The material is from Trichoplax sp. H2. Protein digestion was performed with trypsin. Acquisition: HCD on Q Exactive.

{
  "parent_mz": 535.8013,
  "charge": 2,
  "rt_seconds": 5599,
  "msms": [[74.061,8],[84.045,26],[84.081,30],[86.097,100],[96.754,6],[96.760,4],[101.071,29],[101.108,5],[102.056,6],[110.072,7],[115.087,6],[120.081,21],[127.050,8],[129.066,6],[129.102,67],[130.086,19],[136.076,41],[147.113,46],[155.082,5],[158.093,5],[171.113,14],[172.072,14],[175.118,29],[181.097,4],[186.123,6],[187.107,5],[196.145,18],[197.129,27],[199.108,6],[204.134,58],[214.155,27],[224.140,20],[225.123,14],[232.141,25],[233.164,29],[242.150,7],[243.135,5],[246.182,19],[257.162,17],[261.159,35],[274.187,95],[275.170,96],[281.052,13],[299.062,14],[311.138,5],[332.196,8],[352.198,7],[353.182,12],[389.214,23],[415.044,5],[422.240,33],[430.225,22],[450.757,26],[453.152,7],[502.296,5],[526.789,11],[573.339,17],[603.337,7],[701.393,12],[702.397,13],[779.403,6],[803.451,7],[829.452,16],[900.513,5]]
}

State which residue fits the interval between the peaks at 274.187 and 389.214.
It works out to 115.027, which fits aspartate (D) (residue mass 115.027).

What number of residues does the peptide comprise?
9 residues in total.

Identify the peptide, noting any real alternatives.
QLQQAIDVR
Estimated probability: 0.99
Alternatives: nothing close

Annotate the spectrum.
mz,ion
84.045,Imm-Q-17
86.097,Imm-L/I
101.071,a1
158.093,y1-17
175.118,y1
214.155,a2
224.140,b2-18
225.123,b2-17
242.150,b2
257.162,y2-17
274.187,y2
352.198,b3-18
353.182,b3-17
389.214,y3
502.296,y4
573.339,y5
701.393,y6
779.403,b7-18
829.452,y7

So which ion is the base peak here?
Peak m/z 86.097 -> Imm-L/I: the immonium ion of leucine or isoleucine.